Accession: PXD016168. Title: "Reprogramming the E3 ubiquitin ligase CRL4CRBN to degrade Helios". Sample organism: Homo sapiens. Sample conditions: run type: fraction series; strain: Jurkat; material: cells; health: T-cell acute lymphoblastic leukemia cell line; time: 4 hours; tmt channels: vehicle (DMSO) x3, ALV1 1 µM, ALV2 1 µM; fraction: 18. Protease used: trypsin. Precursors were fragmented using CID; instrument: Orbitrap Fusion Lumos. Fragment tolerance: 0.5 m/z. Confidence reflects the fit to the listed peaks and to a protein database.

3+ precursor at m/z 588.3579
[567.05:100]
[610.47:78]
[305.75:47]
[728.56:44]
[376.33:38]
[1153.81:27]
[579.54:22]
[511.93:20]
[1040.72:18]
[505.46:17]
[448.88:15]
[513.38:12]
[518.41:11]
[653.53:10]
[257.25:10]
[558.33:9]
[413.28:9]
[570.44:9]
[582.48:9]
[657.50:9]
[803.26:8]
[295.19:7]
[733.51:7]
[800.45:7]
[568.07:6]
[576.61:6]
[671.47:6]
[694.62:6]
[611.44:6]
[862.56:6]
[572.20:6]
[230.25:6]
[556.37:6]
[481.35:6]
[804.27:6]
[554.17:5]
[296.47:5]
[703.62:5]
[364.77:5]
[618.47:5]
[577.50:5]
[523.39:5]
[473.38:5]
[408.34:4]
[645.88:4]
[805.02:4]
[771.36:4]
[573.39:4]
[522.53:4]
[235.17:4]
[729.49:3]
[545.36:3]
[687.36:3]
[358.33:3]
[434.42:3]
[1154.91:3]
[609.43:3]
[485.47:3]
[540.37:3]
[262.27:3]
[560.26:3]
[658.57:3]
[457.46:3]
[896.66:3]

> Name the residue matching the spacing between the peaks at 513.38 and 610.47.
Gap of 97.09 observed, consistent with residue mass 97.05 for proline (P).

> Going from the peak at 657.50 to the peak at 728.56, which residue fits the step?
The separation is 71.06, consistent with alanine (A) at residue mass 71.04.

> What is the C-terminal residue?
That is lysine (K).

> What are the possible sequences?
(+229.16)-QVTVAPASGLPHK(+229.16) (secure, 99%)

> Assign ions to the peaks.
257.25 [y2++], 305.75 [y3++], 376.33 [y1], 413.28 [b6++], 434.42 [y6++], 448.88 [b7++], 457.46 [b2], 511.93 [b9-H2O++], 513.38 [y2], 518.41 [y8++], 540.37 [b3-H2O], 558.33 [b3], 582.48 [prec-H2O+++], 610.47 [y3], 611.44 [y3 isotope], 657.50 [b4], 658.57 [b4 isotope], 703.62 [y12++], 728.56 [b5], 729.49 [b5 isotope], 896.66 [b7], 1040.72 [b9], 1153.81 [b10], 1154.91 [b10 isotope]

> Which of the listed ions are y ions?
y1, y2, y3, y6, y8 and y12.

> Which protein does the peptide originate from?
Tyrosine-protein kinase ABL1 (ABL1, P00519), residues 821 to 833.

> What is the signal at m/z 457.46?
m/z 457.46 corresponds to b2, i.e. the first 2 residues (QV), charge 1+.

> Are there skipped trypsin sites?
Count: 0.